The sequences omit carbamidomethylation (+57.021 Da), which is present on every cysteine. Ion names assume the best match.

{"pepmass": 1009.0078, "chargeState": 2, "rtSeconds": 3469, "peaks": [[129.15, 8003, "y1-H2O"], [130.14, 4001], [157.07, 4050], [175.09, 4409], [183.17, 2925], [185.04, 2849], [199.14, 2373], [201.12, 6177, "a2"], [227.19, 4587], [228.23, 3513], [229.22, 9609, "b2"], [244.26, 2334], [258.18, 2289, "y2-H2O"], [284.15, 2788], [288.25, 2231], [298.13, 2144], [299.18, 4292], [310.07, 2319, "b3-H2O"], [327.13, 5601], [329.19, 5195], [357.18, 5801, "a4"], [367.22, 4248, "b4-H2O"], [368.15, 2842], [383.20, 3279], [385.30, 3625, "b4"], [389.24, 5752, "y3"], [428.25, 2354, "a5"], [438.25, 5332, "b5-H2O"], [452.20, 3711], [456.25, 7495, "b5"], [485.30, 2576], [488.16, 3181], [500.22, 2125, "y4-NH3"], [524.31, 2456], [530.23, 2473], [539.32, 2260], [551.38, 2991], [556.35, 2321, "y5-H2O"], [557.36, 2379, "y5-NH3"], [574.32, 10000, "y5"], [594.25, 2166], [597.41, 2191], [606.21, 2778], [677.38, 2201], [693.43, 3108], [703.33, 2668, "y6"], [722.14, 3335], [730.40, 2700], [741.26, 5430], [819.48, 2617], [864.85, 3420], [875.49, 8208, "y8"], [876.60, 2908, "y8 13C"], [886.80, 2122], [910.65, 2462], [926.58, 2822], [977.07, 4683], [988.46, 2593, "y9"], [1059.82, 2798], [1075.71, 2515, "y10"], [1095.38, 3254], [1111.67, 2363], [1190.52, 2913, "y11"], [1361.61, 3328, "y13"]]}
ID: EVVGAVTGNDSLTAEGQLEK (0.99)
Modifications: none; Chemical formula: C84H141N23O34; Error: -0.0 ppm; Explained intensity: 45%; Bonds covered: 11 of 19; Precursor neutral mass: 2016.001 Da; Order not shown by the fragments: E1-V2, V3-G4, V6-T7, G8-N9, T13-A14, G16-Q17, L18-K20

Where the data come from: Species sampled: Mycolicibacterium smegmatis. The sample: material: whole cells; medium: Middlebrook 7H9; time: mid-exponential phase (OD600 0.8); genotype: nagA deletion mutant. Protein digestion was performed with trypsin. The mass spectrometer was Orbitrap Fusion. Fragment tolerance: 0.5 m/z.